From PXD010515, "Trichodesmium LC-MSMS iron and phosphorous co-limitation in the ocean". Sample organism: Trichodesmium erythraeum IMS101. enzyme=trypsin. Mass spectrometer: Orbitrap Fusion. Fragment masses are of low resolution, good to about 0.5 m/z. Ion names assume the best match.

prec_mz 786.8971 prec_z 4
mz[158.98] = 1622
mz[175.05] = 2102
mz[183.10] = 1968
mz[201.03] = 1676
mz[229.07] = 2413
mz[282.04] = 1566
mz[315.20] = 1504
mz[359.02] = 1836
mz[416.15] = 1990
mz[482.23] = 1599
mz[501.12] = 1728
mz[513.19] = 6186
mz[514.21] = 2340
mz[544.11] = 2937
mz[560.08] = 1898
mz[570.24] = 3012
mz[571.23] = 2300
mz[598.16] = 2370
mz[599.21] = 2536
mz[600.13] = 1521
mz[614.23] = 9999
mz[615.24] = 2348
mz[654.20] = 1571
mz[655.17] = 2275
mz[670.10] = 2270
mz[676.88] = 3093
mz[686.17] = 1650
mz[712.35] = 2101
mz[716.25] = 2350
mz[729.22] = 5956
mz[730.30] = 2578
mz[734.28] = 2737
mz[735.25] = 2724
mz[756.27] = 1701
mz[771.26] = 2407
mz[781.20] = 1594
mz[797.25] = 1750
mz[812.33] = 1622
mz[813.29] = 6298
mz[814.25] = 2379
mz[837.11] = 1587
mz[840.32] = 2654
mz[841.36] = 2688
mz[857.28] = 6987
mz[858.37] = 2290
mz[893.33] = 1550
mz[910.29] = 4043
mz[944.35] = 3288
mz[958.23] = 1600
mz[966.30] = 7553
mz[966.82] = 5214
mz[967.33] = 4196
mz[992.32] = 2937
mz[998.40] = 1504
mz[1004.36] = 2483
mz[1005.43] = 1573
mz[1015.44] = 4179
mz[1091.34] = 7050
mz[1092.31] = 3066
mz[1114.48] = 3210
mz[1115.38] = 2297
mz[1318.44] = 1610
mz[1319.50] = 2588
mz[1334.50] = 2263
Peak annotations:
m/z 158.98: W immonium
m/z 175.05: y1
m/z 416.15: y4
m/z 513.19: y5
m/z 514.21: y5 13C
m/z 614.23: y6
m/z 716.25: b6-H2O
m/z 729.22: y7
m/z 730.30: y7 13C
m/z 734.28: b6
m/z 797.25: y15²⁺
m/z 813.29: b7-H2O
m/z 840.32: y8-NH3
m/z 857.28: y8
m/z 858.37: y8 13C
m/z 944.35: b8
m/z 966.30: y19²⁺
m/z 998.40: b9-NH3
m/z 1004.36: y9
m/z 1005.43: y9 13C
m/z 1015.44: b9
m/z 1091.34: y10
m/z 1092.31: y10 13C
m/z 1114.48: b10
m/z 1115.38: b10 13C
m/z 1334.50: y12
Best candidate: YVIQETPLAVVPPSGGSDGWSFQDTPLGAR (firm, 99%)
Mods: none
Calculated mass: 3143.5564 Da
Error: +0.9 ppm
Share of listed intensity explained: 53%
Source protein: Phycobilisome linker polypeptide (Tery_4104, Q10XB2)
Species: Trichodesmium erythraeum
Measured neutral mass: 3143.559 Da